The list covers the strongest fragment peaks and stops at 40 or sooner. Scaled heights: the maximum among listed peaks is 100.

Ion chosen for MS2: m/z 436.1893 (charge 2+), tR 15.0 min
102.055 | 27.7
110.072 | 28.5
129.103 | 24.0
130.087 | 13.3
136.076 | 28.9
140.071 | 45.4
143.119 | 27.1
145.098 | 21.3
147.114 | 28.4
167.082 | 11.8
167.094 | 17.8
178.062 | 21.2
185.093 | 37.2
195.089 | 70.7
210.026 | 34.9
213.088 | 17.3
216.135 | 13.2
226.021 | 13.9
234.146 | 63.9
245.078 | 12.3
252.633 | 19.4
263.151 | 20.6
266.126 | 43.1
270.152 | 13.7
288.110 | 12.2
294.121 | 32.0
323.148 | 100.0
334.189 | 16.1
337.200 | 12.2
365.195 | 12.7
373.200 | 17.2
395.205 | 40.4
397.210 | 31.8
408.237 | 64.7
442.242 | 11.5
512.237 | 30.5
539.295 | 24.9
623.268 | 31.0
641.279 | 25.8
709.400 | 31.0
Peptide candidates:
1) ETEDYSK, confident
Modified residues: none
Elemental formula: C36H54N8O17
Calculated monoisotopic mass: 870.3607 Da
Precursor mass error: +3.8 ppm
Bond coverage: 5 of 6
Source protein: Laminin subunit gamma-2 (LAMC2, Q13753)
Protein positions: 781-787
Taxon: Homo sapiens
Measured neutral mass: 870.364 Da
Order not shown by the fragments: E1-T2
Explained peaks: 234.146 is y2, 397.210 is y3, 623.268 is y5-H2O, 512.237 is y4, 136.076 is immonium Y, 147.114 is y1, 102.055 is a1, 641.279 is y5, 129.103 is y1-H2O, 213.088 is b2-H2O, 130.087 is y1-NH3, 216.135 is y2-H2O

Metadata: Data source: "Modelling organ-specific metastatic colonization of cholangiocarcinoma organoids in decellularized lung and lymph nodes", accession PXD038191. organism=Homo sapiens. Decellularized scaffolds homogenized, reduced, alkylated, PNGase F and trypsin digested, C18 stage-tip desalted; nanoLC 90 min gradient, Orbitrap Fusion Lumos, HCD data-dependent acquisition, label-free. Sample conditions: material: decellularized lung tissue. Proteolysis: trypsin. The instrument in this experiment was Orbitrap Fusion Lumos; ions were fragmented by HCD.